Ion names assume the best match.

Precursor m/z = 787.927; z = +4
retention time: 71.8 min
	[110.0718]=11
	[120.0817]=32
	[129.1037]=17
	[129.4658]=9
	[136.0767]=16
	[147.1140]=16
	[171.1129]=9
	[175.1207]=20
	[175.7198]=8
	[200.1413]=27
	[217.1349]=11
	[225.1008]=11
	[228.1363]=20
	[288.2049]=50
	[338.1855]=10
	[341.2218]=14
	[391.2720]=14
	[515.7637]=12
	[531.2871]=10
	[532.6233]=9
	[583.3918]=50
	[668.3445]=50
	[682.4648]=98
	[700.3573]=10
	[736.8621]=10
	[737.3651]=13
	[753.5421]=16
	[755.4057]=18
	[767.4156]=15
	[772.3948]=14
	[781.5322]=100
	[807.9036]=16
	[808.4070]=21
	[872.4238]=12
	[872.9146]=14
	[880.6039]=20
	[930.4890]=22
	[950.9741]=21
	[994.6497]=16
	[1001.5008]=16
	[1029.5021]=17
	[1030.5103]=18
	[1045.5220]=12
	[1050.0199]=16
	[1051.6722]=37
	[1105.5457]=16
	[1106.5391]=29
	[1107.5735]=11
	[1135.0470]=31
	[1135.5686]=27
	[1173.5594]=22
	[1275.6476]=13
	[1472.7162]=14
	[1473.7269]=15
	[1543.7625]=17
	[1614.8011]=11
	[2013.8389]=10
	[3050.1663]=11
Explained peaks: {"110.0718": "imm H", "136.0767": "imm Y", "175.1207": "y1", "288.2049": "y2", "391.2720": "b7++", "531.2871": "y4", "583.3918": "b5", "668.3445": "y5", "682.4648": "b6", "736.8621": "y12++", "737.3651": "y12++ iso1", "753.5421": "a7", "767.4156": "y6", "772.3948": "y13++", "781.5322": "b7", "807.9036": "y14++", "808.4070": "y14++ iso1", "872.4238": "y15++", "880.6039": "b8", "930.4890": "y7", "994.6497": "b10", "1045.5220": "y8", "1051.6722": "b11", "1106.5391": "y21++", "1135.0470": "y22++", "1173.5594": "y9", "1472.7162": "y12", "1473.7269": "y12 iso1", "1543.7625": "y13", "1614.8011": "y14"}
Top candidate: RLLSIVVVGGGPTGVEAAGELQDYVHQDLR [secure]
Modified residues: none; Formula: C138H226N40O44; Monoisotopic mass: 3147.6677 Da; Bond coverage: 19 of 29; Taxon: Saccharomyces cerevisiae

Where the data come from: The sample was prepared from Saccharomyces cerevisiae. Experimental condition: material: mitochondria; genotype: fmp40 deletion; method: Orbitrap Exploris 480, DDA positive mode. Enzymatic digestion was performed using trypsin. Peptide fragmentation: HCD.